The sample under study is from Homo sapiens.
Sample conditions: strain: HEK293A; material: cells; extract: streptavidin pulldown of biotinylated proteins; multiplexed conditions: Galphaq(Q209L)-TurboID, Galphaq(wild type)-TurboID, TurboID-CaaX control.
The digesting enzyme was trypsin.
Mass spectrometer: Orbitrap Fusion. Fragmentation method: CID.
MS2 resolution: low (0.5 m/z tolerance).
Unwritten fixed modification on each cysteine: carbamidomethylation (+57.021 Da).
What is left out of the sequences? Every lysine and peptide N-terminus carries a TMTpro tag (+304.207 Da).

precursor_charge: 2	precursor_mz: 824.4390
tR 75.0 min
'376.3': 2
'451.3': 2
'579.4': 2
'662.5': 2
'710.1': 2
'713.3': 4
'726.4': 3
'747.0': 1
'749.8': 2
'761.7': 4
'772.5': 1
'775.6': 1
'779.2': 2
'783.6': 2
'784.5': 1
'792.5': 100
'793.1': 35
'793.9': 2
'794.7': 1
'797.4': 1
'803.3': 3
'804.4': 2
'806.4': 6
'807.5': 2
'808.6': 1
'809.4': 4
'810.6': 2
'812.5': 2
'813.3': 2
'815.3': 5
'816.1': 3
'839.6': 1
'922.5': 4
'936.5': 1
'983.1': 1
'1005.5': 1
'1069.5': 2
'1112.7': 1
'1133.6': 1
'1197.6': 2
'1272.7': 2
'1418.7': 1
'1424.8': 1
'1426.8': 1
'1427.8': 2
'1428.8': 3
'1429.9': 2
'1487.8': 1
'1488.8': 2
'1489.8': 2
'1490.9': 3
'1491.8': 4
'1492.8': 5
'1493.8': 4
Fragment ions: 451.3: y1, 579.4: y2, 726.4: y3, 1272.7: y8, 376.3: b1, 809.4: b5, 922.5: b6, 1069.5: b7, 1197.6: b8, 662.5: b4-H2O, 810.6: b5 M+1
Putative peptide: ACGSEIM(+15.99)QK [90%]
Formula: C56[13C]14H120N14[15N]4O22S2
Precursor mass error: +1.1 ppm
Backbone bonds with an ion: 5 of 8
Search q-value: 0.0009
Neutral mass: 1646.863 Da
Order not fixed by the main ion series: C2-E5